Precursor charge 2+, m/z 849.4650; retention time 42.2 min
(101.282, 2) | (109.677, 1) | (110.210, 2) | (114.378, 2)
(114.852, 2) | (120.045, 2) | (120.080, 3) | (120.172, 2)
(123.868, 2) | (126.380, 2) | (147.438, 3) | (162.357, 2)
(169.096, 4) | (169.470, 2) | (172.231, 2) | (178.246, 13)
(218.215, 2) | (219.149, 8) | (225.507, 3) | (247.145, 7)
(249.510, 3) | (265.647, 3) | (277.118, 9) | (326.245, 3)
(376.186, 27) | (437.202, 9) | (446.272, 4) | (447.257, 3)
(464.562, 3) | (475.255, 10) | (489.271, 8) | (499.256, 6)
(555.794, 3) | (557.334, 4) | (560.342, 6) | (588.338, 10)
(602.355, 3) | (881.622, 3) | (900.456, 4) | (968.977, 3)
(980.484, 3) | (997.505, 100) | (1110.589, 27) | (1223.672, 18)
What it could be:
* VFEVLLPTESHASLR (0.99)
Elemental formula: C77H124N20O23; Intensity explained: 76%; Source protein: Transcription termination/antitermination protein NusG (nusG, A0A0H5B8A8); Species: Prevotella intermedia; Observed mass: 1696.915 Da
Annotated peaks: {"997.51": "y9", "376.19": "b3", "1110.59": "y10", "1223.67": "y11", "588.34": "b5", "475.26": "b4", "277.12": "int FE", "219.15": "a2", "489.27": "int FEVL", "247.15": "b2", "499.26": "y9²⁺", "560.34": "a5", "900.46": "y8", "446.27": "y4", "447.26": "a4", "326.25": "int VLL", "120.08": "F immonium", "555.79": "y10²⁺", "980.48": "y9-NH3"}

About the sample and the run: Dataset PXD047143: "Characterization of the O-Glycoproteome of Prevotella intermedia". The analysed material came from Prevotella intermedia ATCC 25611 = DSM 20706. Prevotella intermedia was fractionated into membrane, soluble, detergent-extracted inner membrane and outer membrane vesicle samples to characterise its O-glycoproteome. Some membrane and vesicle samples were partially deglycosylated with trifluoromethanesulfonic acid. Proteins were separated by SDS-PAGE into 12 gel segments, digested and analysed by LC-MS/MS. Sample details: strain: ATCC 25611. Digest: trypsin. Tandem mass spectra were obtained on Orbitrap Fusion Lumos.